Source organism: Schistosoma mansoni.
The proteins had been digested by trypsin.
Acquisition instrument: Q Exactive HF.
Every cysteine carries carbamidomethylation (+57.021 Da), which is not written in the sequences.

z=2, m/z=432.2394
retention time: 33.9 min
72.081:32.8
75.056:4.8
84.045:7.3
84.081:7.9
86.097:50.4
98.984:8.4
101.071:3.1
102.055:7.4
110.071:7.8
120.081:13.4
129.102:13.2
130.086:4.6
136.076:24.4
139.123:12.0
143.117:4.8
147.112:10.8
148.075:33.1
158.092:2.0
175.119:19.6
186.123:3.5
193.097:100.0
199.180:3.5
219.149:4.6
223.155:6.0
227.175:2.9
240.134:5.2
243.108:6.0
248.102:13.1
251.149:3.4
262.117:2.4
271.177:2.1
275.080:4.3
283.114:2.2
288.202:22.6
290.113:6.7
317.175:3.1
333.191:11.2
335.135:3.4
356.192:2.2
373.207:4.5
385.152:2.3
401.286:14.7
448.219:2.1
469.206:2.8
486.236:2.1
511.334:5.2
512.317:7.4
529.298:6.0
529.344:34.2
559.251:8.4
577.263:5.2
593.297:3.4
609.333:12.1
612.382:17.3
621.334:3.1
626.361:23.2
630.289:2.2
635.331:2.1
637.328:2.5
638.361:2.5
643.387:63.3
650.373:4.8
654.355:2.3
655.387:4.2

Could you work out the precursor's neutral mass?
862.464 Da, where the mass equals 2 times (m/z − 1.00728).

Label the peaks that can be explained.
  175.119 y1
  288.202 y2
  401.286 y3
  243.108 b2
  158.092 y1-17
  271.177 y2-17
  559.251 b5-17
  84.045 Q-17 immonium
  86.097 L/I immonium
  101.071 Q immonium
  136.076 Y immonium

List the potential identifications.
#1 NQGYIIR | 0.85
#2 other | 0.15